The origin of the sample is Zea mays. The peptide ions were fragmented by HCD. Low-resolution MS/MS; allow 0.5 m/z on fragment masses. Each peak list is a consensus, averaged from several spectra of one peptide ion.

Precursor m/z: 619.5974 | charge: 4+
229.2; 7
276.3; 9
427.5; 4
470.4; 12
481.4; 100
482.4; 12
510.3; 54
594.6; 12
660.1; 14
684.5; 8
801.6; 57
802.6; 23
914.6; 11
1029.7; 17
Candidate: RHTDPGTITLLLQDLVGGLQATR (0.90)
PTMs: none | Formula: C107H183N33O34 | Residues the ladder does not order: R1-D4, P5-L12, V16-A21, T22-R23
What each peak is:
* 229.2 = y4-H2O++
* 276.3 = y2+
* 481.4 = b9-H2O++
* 510.3 = b4+
* 594.6 = b11-H2O++
* 660.1 = b12++
* 684.5 = y7-H2O+
* 801.6 = y8+
* 802.6 = y8+ 13C
* 914.6 = y9+
* 1029.7 = y10+